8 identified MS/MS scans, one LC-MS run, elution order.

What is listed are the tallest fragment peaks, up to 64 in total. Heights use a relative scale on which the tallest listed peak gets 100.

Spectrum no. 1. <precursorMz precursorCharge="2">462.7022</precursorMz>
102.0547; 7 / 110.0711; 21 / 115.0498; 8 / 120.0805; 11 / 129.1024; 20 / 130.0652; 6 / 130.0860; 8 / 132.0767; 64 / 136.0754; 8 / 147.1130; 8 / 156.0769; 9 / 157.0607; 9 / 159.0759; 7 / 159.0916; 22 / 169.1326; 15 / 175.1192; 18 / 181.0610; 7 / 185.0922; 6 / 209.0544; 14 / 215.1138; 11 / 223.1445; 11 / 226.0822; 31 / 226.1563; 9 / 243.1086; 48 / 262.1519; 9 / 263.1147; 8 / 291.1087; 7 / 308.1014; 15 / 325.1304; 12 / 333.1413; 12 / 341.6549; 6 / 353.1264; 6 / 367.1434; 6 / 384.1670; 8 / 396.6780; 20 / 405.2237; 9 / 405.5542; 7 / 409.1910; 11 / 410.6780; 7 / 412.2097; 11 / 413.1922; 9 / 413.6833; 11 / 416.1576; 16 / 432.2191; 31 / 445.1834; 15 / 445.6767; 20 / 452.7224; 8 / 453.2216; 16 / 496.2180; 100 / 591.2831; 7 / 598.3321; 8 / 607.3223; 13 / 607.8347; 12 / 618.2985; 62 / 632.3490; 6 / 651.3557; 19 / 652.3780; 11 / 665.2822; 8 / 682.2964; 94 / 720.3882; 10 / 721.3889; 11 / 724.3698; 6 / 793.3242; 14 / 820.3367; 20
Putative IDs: {"NQWSM(ox)SR": "99%"}
Elemental formula: C37H57N13O13S; Error: -2.3 ppm; Precursor neutral mass: 923.390 Da
Peaks accounted for: 159.0916: W immonium, 175.1192: y(1), 215.1138: a(2), 226.0822: b(2)-NH3, 243.1086: b(2), 262.1519: y(2), 333.1413: y(5)-NH3 2+, 341.6549: y(5) 2+, 396.6780: y(6)-H2O 2+, 409.1910: y(3), 432.2191: y(4)-CH4SO, 496.2180: y(4), 618.2985: y(5)-CH4SO, 665.2822: y(5)-NH3, 682.2964: y(5), 793.3242: y(6)-NH3

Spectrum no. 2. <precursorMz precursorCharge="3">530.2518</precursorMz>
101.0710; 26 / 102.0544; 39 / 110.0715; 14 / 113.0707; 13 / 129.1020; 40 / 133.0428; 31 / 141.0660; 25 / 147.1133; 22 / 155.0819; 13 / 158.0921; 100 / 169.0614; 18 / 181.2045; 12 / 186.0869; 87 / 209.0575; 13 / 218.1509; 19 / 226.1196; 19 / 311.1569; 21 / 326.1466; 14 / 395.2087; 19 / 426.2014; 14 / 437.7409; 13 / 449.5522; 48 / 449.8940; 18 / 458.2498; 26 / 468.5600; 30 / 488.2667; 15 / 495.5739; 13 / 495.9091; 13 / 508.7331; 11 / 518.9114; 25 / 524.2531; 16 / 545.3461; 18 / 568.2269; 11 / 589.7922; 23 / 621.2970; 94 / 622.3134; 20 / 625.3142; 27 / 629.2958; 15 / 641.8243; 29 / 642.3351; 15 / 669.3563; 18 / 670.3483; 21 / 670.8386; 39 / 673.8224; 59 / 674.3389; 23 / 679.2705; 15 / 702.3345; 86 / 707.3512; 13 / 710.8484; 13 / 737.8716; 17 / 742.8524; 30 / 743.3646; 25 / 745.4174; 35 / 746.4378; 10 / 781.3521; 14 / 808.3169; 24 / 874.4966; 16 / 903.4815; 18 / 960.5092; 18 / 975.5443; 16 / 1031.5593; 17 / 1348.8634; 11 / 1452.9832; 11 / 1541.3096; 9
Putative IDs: {"NAGPAM(ox)AGPHHWQAK": "90%"}
Elemental formula: C69H101N23O19S; Error: -1.8 ppm; Precursor neutral mass: 1587.734 Da
Peaks accounted for: 101.0710: Q immonium, 110.0715: H immonium, 129.1020: y(1)-H2O, 147.1133: y(1), 158.0921: a(2), 169.0614: b(2)-NH3, 186.0869: b(2), 218.1509: y(2), 226.1196: int(AGP), 449.5522: y(12) 3+, 468.5600: y(13) 3+, 524.2531: prec-H2O 3+, 641.8243: y(12)-CH4SO 2+, 669.3563: y(5), 673.8224: y(12) 2+, 702.3345: y(13) 2+

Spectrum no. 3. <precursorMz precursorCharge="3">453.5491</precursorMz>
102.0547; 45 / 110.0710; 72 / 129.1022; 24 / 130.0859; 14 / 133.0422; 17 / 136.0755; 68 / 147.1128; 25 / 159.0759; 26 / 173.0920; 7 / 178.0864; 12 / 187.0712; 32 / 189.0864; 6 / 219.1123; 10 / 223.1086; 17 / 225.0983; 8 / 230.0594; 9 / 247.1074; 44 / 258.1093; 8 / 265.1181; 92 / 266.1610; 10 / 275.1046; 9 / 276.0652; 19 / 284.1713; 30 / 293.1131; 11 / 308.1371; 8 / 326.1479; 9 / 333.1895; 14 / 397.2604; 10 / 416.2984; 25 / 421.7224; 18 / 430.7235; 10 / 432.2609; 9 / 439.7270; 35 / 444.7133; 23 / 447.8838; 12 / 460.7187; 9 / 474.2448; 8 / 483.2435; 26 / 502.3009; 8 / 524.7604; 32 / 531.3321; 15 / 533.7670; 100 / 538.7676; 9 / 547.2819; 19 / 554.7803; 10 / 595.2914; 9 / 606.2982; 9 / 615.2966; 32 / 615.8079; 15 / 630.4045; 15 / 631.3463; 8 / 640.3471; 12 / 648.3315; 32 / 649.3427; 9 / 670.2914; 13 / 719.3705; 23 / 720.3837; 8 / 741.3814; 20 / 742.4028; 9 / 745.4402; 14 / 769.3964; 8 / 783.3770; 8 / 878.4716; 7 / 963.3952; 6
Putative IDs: {"(ac)-SYTSHTNEIHK": "99%"}
Elemental formula: C58H87N17O21; Error: -0.6 ppm; Precursor neutral mass: 1357.625 Da
Peaks accounted for: 102.0547: a(1), 110.0710: H immonium, 129.1022: y(1)-H2O, 130.0859: y(1)-NH3, 136.0755: Y immonium, 147.1128: y(1), 189.0864: int(TS), 225.0983: int(SH), 265.1181: a(2), 266.1610: y(2)-H2O, 275.1046: b(2)-H2O, 284.1713: y(2), 293.1131: b(2), 308.1371: int(TSH-H2O), 326.1479: int(TSH), 430.7235: y(7)-H2O 2+, 439.7270: y(7) 2+, 483.2435: y(8) 2+, 524.7604: y(9)-H2O 2+, 533.7670: y(9) 2+, 606.2982: y(10)-H2O 2+, 615.2966: y(10) 2+, 640.3471: y(5), 741.3814: y(6)

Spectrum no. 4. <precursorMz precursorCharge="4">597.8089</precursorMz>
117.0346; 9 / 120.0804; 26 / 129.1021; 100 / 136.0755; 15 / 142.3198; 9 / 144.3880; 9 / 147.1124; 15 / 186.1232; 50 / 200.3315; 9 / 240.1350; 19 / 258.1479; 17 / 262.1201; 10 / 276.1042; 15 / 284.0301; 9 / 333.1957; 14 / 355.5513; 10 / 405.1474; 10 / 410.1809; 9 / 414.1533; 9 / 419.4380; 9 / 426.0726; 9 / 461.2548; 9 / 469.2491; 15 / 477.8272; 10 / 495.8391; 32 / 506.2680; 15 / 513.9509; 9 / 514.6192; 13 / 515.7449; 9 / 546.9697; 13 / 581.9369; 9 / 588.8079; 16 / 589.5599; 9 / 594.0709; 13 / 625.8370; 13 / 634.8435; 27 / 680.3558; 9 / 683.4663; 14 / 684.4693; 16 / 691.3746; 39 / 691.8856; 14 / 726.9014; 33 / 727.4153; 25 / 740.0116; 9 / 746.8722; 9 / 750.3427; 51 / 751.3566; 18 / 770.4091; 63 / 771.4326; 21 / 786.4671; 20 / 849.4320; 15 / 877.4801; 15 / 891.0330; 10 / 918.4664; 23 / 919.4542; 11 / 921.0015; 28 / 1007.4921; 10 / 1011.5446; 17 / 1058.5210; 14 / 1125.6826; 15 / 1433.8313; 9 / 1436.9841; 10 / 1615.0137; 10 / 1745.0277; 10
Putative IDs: {"GKFNTSDVSAIEKN(deam)KEGLHNAK": "98%"}
Elemental formula: C102H166N30O36; Error: -0.7 ppm; Precursor neutral mass: 2387.206 Da
Peaks accounted for: 120.0804: F immonium, 129.1021: y(1)-H2O, 147.1124: y(1), 186.1232: b(2), 240.1350: int(VSA-H2O), 258.1479: int(VSA), 333.1957: b(3), 461.2548: y(12) 3+, 469.2491: y(4), 506.2680: y(9) 2+, 513.9509: y(14) 3+, 546.9697: y(15) 3+, 625.8370: y(11)-H2O 2+, 634.8435: y(11) 2+, 680.3558: b(13)-H2O 2+, 691.3746: y(12) 2+, 726.9014: y(13) 2+, 746.8722: b(14) 2+, 750.3427: b(7), 770.4091: y(14) 2+, 849.4320: b(8), 877.4801: y(16) 2+, 1007.4921: b(10), 1011.5446: y(9)

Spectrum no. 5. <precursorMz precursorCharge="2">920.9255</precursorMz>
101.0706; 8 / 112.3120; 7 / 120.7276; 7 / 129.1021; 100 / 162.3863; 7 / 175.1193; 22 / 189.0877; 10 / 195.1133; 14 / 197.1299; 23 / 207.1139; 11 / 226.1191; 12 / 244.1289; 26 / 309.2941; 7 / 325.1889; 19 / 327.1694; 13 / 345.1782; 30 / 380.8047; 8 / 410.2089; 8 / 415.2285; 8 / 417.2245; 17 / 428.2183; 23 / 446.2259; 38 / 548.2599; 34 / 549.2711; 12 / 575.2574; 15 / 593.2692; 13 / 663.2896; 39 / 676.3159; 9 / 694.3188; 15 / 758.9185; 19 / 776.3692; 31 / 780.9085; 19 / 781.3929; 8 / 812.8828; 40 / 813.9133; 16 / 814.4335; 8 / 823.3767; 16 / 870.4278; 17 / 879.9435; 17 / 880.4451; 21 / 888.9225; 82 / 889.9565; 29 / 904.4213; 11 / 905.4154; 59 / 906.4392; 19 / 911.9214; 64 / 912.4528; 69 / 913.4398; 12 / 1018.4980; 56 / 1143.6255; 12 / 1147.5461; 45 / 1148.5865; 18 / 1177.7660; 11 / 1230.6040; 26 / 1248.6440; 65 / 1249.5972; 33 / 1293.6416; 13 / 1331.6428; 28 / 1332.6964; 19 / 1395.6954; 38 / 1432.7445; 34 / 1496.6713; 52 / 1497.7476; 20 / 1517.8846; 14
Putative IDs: {"TDKTM(ox)TELEIDMNQR": "99%"}
Elemental formula: C73H125N21O30S2; Error: +1.2 ppm; Precursor neutral mass: 1839.836 Da
Peaks accounted for: 101.0706: Q immonium, 175.1193: y(1), 189.0877: a(2), 327.1694: b(3)-H2O, 345.1782: b(3), 417.2245: y(3), 428.2183: b(4)-H2O, 446.2259: b(4), 548.2599: y(4), 575.2574: b(5)-H2O, 593.2692: b(5), 663.2896: y(5), 694.3188: b(6), 776.3692: y(6), 812.8828: y(13) 2+, 888.9225: prec-CH4SO 2+, 905.4154: y(7), 911.9214: prec-H2O 2+, 1018.4980: y(8), 1147.5461: y(9), 1496.6713: y(12)

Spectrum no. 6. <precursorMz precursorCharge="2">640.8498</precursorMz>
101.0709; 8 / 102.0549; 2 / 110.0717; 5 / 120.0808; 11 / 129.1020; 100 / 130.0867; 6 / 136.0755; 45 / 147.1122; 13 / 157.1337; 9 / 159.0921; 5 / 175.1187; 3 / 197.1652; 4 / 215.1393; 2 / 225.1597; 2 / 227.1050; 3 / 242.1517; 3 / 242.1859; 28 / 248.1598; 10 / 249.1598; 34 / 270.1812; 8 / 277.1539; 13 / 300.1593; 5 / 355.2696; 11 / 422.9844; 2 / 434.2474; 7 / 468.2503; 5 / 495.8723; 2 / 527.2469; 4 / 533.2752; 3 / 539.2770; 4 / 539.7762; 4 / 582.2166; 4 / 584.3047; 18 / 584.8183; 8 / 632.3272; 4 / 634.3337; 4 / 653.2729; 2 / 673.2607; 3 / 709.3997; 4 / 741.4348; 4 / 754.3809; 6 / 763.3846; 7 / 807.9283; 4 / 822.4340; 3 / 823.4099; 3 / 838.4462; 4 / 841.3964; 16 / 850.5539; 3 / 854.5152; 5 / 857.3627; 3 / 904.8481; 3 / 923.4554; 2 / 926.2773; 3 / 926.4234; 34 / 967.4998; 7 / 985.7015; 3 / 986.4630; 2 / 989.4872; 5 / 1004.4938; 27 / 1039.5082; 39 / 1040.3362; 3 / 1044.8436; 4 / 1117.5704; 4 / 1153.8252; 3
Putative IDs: {"LKIYEEAWTK": "99%"}
Elemental formula: C61H93N13O17; Error: +3.0 ppm; Precursor neutral mass: 1279.685 Da
Peaks accounted for: 102.0549: E immonium, 129.1020: y(1)-H2O, 130.0867: y(1)-NH3, 136.0755: Y immonium, 147.1122: y(1), 159.0921: W immonium, 225.1597: b(2)-NH3, 242.1859: b(2), 248.1598: y(2), 355.2696: b(3), 584.3047: y(9) 2+, 632.3272: prec-NH3 2+, 926.4234: y(7), 1039.5082: y(8)

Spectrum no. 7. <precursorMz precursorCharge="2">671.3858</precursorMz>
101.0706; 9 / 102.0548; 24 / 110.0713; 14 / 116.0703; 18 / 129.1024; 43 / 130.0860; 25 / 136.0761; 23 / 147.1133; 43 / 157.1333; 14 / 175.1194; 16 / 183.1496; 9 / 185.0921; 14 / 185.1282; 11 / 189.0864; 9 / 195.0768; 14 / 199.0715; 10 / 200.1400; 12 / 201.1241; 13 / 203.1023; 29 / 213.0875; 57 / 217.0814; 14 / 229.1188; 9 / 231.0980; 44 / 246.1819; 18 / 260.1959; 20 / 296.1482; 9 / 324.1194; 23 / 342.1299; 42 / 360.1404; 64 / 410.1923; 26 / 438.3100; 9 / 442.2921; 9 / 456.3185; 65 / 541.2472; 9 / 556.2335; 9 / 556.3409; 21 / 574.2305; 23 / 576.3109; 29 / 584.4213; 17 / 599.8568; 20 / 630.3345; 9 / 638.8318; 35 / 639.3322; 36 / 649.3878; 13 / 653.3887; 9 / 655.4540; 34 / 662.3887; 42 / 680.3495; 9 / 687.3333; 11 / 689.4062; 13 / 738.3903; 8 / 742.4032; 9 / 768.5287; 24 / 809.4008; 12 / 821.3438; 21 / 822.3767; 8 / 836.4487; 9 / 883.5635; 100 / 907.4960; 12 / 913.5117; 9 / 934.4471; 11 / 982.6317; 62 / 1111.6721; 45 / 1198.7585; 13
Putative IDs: {"(ac)-TSEVDLAKPLVK": "99%"}
Elemental formula: C60H104N14O20; Error: +1.4 ppm; Precursor neutral mass: 1340.757 Da
Peaks accounted for: 102.0548: E immonium, 116.0703: a(1), 129.1024: y(1)-H2O, 130.0860: y(1)-NH3, 147.1133: y(1), 157.1333: int(LA-CO), 185.1282: int(LA), 189.0864: int(SE-CO), 199.0715: int(SE-H2O), 200.1400: int(AK), 201.1241: int(EV-CO), 203.1023: a(2), 213.0875: b(2)-H2O, 217.0814: int(SE), 229.1188: int(EV), 231.0980: b(2), 246.1819: y(2), 342.1299: b(3)-H2O, 360.1404: b(3), 438.3100: y(4)-H2O, 456.3185: y(4), 556.3409: y(10) 2+, 599.8568: y(11) 2+, 655.4540: y(6), 768.5287: y(7), 883.5635: y(8), 982.6317: y(9), 1111.6721: y(10)

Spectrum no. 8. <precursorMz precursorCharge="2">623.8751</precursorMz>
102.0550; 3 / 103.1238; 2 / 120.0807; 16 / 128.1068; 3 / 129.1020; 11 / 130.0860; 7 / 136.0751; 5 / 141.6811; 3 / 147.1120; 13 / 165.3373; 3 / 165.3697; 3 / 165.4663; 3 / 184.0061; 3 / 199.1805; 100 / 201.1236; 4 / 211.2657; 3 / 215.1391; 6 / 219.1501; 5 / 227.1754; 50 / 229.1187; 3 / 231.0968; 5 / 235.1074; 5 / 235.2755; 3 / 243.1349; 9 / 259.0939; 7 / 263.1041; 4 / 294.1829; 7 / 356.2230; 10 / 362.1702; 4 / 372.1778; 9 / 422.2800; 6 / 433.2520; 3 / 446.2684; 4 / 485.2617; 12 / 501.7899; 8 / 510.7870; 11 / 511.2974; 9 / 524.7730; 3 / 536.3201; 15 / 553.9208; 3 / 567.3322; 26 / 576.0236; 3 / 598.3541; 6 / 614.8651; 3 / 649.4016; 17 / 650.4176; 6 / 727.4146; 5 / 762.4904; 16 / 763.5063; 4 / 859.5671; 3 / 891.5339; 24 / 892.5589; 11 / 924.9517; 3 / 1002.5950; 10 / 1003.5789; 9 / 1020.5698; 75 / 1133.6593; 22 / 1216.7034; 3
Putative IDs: {"LLEELLNKFK": "99%"}
Elemental formula: C59H99N13O16; Error: +1.9 ppm; Precursor neutral mass: 1245.736 Da
Peaks accounted for: 102.0550: E immonium, 120.0807: F immonium, 129.1020: y(1)-H2O, 130.0860: y(1)-NH3, 147.1120: y(1), 199.1805: a(2), 215.1391: int(LE-CO), 227.1754: b(2), 231.0968: int(EE-CO), 243.1349: int(LE), 259.0939: int(EE), 294.1829: y(2), 356.2230: b(3), 372.1778: int(LEE), 422.2800: y(3), 446.2684: y(7) 2+, 485.2617: b(4), 501.7899: y(8)-H2O 2+, 510.7870: y(8) 2+, 536.3201: y(4), 567.3322: y(9) 2+, 598.3541: b(5), 614.8651: prec-H2O 2+, 649.4016: y(5), 762.4904: y(6), 891.5339: y(7), 1020.5698: y(8), 1133.6593: y(9)

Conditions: The sample was taken from Homo sapiens. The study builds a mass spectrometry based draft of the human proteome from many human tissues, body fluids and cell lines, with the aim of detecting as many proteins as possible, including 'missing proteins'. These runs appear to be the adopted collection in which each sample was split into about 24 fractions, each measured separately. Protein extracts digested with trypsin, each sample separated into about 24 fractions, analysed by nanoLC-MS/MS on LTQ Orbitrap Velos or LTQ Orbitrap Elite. Protease used: trypsin. Fragmentation: HCD.